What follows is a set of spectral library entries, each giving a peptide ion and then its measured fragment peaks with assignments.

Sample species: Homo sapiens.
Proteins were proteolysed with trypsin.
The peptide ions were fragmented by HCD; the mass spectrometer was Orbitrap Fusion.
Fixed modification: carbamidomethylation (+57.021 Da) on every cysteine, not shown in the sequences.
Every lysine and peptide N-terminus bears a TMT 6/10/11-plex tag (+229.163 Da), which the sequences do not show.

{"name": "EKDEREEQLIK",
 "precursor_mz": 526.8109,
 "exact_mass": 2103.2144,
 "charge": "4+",
 "ms2": {"219.1497": 11, "226.2564": 27, "226.2889": 13, "230.1701": [38, "tag ion"], "376.2756": [77, "y1"], "416.2505": [69, "b3^2+"], "449.5840": 14, "458.9129": [23, "b7^3+"], "480.7749": [13, "b4^2+"], "489.3589": [54, "y2"], "492.2682": 18, "494.3265": 14, "501.6001": [14, "b8^3+"], "504.6292": 14, "504.9636": 19, "522.5546": [15, "parent-17^4+"], "529.9607": 20, "530.2952": 22, "550.3088": [23, "b5-17^2+"], "602.4441": [21, "y3"], "614.8322": [18, "b6-17^2+"], "637.3715": [52, "y8^2+"], "643.6952": 13, "649.3737": 27, "649.7041": 100, "674.3575": 11, "679.3596": [34, "b7-17^2+"], "687.8747": [13, "b7^2+"], "743.3843": [26, "b8-17^2+"], "751.8935": [19, "b8^2+"], "752.4073": 13, "794.4390": 16, "808.4380": [22, "b9^2+"], "831.5123": [11, "b3"], "864.9754": [10, "b10^2+"], "894.5031": 12, "895.4991": 20, "895.9879": 16, "896.4867": 22, "899.4767": 11}}
Match probability: 99%

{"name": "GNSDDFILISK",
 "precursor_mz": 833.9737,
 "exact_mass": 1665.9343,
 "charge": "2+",
 "ms2": {"120.0806": [16, "Imm-F"], "188.1588": 8, "226.2820": 12, "229.1672": 9, "230.1695": [100, "tag ion"], "248.1812": 11, "287.1913": [10, "b1"], "359.2102": 7, "373.2390": [8, "a2"], "376.2745": [38, "y1"], "401.2312": [11, "b2"], "463.3069": [47, "y2"], "488.2643": [7, "b3"], "505.2799": 7, "506.2784": 12, "522.3333": 7, "523.3446": 12, "576.3907": [28, "y3"], "603.2913": [30, "b4"], "618.3612": 11, "619.3651": 12, "689.4711": [29, "y4"], "718.3151": [79, "b5"], "719.3286": 12, "802.5471": [11, "y5"], "824.9684": [8, "parent-18^2+"], "825.4686": [9, "parent-17^2+"], "837.3939": [8, "a6"], "865.3884": [52, "b6"], "949.6349": [16, "y6"], "950.4730": [10, "a7"], "951.4779": [12, "a7 iso1"], "978.4714": [48, "b7"], "1064.6407": [11, "y7"], "1091.5502": [41, "b8"], "1204.6377": [16, "b9"], "1508.8168": 7, "1509.8020": 21, "1510.8204": 24, "1512.8035": 23}}
Match probability: 99%

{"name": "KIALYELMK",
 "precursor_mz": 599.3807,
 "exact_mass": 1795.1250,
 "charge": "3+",
 "ms2": {"136.0752": [13, "Imm-Y"], "199.1070": 34, "226.2705": 15, "227.1018": 69, "230.1696": [50, "tag ion"], "280.2198": 7, "294.2162": [15, "b1^2+"], "336.7607": 20, "350.7605": [17, "b2^2+"], "361.2083": 10, "372.2801": 16, "376.2749": [33, "y1"], "386.2771": [47, "b3^2+"], "428.8217": 19, "442.8189": [28, "b4^2+"], "474.2969": 10, "489.3586": 9, "507.3141": [27, "y2"], "510.3520": 12, "524.3481": [17, "b5^2+"], "556.3657": 8, "574.8713": 10, "587.4240": [8, "b1"], "588.8705": [37, "b6^2+"], "620.4004": [20, "y3"], "676.3516": 75, "714.4688": 8, "719.3937": 9, "746.3876": 10, "747.3883": 100, "749.4418": [14, "y4"], "819.5067": 11, "820.0070": 23, "830.4155": 9, "832.4797": 12, "860.4729": 45, "884.6293": [7, "b4"], "912.5023": [16, "y5"], "1025.5836": [8, "y6"], "1176.7211": [9, "b6"]}}
Match probability: 99%

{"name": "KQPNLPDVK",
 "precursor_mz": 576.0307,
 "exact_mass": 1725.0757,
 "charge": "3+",
 "ms2": {"136.0755": 10, "176.1593": 11, "188.1595": 13, "226.2692": 29, "230.1700": [100, "tag ion"], "315.2601": 10, "317.2023": 17, "343.2534": 12, "344.2521": 13, "358.2467": [20, "b2^2+"], "376.2762": [57, "y1"], "431.2935": 12, "436.2918": 9, "449.7965": 27, "463.3077": 39, "463.7950": [52, "b4^2+"], "471.3162": 12, "475.3444": [34, "y2"], "506.3407": 18, "511.2975": 10, "520.3365": [13, "b5^2+"], "543.8498": 56, "566.8706": 9, "586.3359": 21, "589.2943": 18, "590.3737": [10, "y3"], "594.3477": 17, "626.3745": [11, "b7^2+"], "661.3999": 14, "687.4188": [43, "y4"], "720.4669": 12, "775.4894": 10, "784.4753": 10, "784.9786": 22, "785.4822": 25, "816.4315": 13, "921.5986": 12, "992.6307": 35, "993.6226": 53, "1011.6154": 11}}
Match probability: 99%

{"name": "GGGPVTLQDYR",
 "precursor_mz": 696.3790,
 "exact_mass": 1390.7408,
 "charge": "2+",
 "ms2": {"136.0755": [14, "Imm-Y"], "158.0921": [10, "y1-17"], "175.1187": [27, "y1"], "188.1594": 6, "206.0916": 6, "226.2698": 6, "230.1699": [53, "tag ion"], "248.1795": 5, "287.1915": [6, "b1"], "317.1999": 4, "321.1551": [10, "y2-17"], "338.1818": [100, "y2"], "344.2117": [4, "b2"], "349.7067": 5, "376.2755": 16, "388.2422": 5, "401.2343": [13, "b3"], "474.2385": 7, "475.2684": 7, "569.3598": [14, "a5"], "597.3550": [19, "b5"], "654.3870": 4, "670.4119": [5, "a6"], "680.3943": [9, "b6-18"], "686.9102": 5, "687.3682": [4, "parent-18^2+"], "698.4019": [20, "b6"], "802.3742": 6, "803.3807": 10, "811.4866": [8, "b7"], "916.5275": 6, "939.5388": [4, "b8"], "960.4578": 6, "1054.5703": [27, "b9"], "1162.5887": 7, "1216.6415": 4, "1217.6205": 7, "1219.6276": 5, "1233.6533": 21, "1234.6383": 34}}
Match probability: 99%

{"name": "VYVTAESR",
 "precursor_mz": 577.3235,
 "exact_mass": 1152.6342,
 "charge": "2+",
 "ms2": {"158.0921": [29, "y1-17"], "159.0912": 37, "175.1185": [42, "y1"], "178.6280": 13, "188.1598": 11, "215.1135": 12, "226.2643": 15, "230.1696": [100, "tag ion"], "241.1517": 9, "245.1244": [10, "y2-17"], "259.1968": 9, "262.1505": [50, "y2"], "287.1908": 27, "301.2439": [19, "a1"], "329.2379": [23, "b1"], "376.2724": 9, "384.2426": 19, "401.1921": 8, "492.3009": [20, "b2"], "541.7991": 77, "547.7998": 52, "591.3707": [15, "b3"], "637.3862": 10, "647.3716": 13, "665.3798": 34, "692.4161": [16, "b4"], "763.4562": [16, "b5"], "779.4003": 9, "796.4081": 8, "823.4655": 9, "825.4135": [22, "y7"], "892.4979": [11, "b6"], "908.4758": 9, "924.4714": 14, "925.4668": 22, "937.4624": 13, "979.4979": 8, "995.5208": 17, "996.5183": 43, "997.5123": 47}}
Match probability: 99%